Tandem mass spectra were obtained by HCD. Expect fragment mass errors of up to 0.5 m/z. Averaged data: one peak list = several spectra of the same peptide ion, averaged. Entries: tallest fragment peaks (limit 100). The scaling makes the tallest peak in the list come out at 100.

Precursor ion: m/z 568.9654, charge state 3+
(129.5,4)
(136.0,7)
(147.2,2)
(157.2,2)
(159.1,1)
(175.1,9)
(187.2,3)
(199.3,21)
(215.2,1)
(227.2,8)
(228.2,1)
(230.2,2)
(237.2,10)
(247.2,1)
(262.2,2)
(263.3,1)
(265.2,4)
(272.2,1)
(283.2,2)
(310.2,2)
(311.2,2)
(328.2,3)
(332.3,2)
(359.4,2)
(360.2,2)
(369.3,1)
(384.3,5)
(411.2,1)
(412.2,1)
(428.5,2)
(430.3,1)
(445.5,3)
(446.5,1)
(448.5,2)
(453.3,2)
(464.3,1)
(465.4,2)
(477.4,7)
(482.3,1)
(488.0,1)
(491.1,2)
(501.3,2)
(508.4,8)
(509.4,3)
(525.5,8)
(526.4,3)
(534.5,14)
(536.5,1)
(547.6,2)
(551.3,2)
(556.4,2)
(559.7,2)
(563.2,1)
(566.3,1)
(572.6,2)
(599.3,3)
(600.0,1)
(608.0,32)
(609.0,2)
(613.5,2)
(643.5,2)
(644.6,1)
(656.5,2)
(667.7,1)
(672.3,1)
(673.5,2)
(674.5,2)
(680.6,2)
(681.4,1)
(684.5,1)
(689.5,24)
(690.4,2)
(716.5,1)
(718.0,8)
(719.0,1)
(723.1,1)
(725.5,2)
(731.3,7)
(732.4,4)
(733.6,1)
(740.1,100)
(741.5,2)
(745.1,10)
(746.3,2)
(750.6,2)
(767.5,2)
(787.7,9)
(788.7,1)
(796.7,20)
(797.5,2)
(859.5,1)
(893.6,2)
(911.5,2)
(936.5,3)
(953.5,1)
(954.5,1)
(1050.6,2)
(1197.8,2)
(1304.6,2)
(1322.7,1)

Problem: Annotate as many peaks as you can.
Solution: imm Y 136.0; y1+ 175.1; a2+ 199.3; b2+ 227.2; b3+ 328.2; y6++ 384.3; y8++ 477.4; b4+ 491.1; y4-NH3+ 508.4; y4-NH3+ isotope 509.4; y9++ 534.5; y10++ 608.0; y11++ 689.5; y12++ 740.1; y6-NH3+ 750.6; y13-H2O++ or y13-NH3++ 787.7; y13++ 796.7; y8-NH3+ 936.5; y9-NH3+ 1050.6

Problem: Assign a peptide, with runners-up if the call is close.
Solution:
#1 ILTYFNGENQPPRR [secure, 99%]

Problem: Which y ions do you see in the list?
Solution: y1, y6, y8, y9, y10, y11, y12 and y13.

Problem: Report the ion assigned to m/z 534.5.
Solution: The peak at m/z 534.5 is y9++: the last 9 residues (NGENQPPRR), charge 2+.